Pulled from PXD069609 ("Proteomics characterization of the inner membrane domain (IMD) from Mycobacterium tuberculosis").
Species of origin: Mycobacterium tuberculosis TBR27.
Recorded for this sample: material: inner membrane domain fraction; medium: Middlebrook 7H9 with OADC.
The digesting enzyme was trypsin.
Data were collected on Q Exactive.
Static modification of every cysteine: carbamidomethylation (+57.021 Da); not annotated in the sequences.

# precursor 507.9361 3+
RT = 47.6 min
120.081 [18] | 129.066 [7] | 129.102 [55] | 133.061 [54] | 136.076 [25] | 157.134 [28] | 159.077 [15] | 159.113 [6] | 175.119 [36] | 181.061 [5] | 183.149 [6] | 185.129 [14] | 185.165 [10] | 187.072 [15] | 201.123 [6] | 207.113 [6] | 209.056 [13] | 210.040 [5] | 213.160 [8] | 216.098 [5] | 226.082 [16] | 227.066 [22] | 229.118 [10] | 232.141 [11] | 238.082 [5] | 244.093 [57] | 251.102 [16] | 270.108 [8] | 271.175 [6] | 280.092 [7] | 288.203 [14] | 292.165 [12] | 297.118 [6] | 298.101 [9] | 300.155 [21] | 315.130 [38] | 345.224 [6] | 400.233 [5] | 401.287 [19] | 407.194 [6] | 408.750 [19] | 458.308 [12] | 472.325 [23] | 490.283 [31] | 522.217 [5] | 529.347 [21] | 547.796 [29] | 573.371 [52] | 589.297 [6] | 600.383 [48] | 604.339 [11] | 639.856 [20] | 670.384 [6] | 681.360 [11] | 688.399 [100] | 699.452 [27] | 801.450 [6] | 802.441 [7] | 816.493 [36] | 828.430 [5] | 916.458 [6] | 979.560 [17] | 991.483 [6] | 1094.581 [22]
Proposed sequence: DQAIDYKDTALLR (very strong, 99%)
Calculated monoisotopic mass: 1520.7835 Da
Precursor error: +2.0 ppm
Explained intensity: 63%
Cleavages seen: 11 of 12
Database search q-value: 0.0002
Protein match: Small ribosomal subunit protein bS18A (rpsR1, P9WH49)
Location: 27-39
Neutral mass: 1520.786 Da
Residues whose order the peaks leave open: D1-Q2
Assigned peaks: y1 at 175.119, y2 at 288.203, y3 at 401.287, y4 at 472.325, y5 at 573.371, y6 at 688.399, y7 at 816.493, y7++ at 408.750, y8 at 979.560, y8++ at 490.283, y9 at 1094.581, y9++ at 547.796, y10++ at 604.339, y11++ at 639.856, b2 at 244.093, b3 at 315.130, y2-NH3 at 271.175, y6-H2O at 670.384, y7-NH3++ at 400.233, b2-H2O at 226.082, b2-NH3 at 227.066, b3-H2O at 297.118, b3-NH3 at 298.101, a2 at 216.098, int. AI-CO at 157.134, int. AI at 185.129, int. ID-CO at 201.123, int. ID at 229.118, int. YK at 292.165, int. AID at 300.155, int. DYK at 407.194, int. DYKD at 522.217, imm(Y) at 136.076
Apparently also in the isolation window: DAQVAALIGR (2+), giving b2 at 187.072, y2 at 232.141, y3 at 345.224, y4 at 458.308, y5 at 529.347, y6 at 600.383, y7 at 699.452